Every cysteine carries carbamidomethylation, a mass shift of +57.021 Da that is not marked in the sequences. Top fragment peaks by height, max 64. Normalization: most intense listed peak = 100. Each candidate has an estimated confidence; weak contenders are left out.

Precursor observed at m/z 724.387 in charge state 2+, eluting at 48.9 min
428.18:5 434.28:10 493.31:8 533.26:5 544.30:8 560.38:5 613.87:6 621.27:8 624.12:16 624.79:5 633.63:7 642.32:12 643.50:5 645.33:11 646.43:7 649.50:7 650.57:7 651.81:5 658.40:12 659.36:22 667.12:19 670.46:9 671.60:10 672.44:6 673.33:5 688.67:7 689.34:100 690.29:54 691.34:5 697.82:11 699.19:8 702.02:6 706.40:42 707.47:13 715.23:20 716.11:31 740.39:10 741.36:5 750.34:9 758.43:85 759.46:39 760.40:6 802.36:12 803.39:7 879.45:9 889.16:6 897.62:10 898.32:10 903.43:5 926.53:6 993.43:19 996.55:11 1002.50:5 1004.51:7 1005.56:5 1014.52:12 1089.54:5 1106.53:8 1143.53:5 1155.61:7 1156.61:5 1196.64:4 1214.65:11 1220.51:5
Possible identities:
1. SIASSQVELVEAKS (near certain)
Mods: none | Calculated mass: 1446.7566 Da | Intensity explained: 30% | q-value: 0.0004 | Protein: Cholesteryl ester transfer protein (CETP, P11597) | Location: 85-98 | Species: Homo sapiens | Precursor neutral mass: 1446.759 Da
Explained peaks: y7-NH3 at 758.43, y7-NH3 isotope at 759.46, prec-H2O++ at 715.23, b10 at 1014.52, b8 at 802.36, a7 at 645.33, b12 at 1214.65, b10-H2O at 996.55, y4 at 434.28, b9-NH3 at 898.32, b8 isotope at 803.39, y9 at 1002.50, y10 at 1089.54, b5-H2O at 428.18, y5 at 533.26, b11 at 1143.53, b12-H2O at 1196.64

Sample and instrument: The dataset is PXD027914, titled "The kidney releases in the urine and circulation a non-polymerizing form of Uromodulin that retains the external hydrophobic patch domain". Sampled organism(s): Homo sapiens. Experimental condition: method: Orbitrap Fusion Lumos, chymotrypsin digest, CID. Proteolysis was carried out with chymotrypsin. Note that fragmentation was by CID. Fragment tolerance: 0.5 m/z.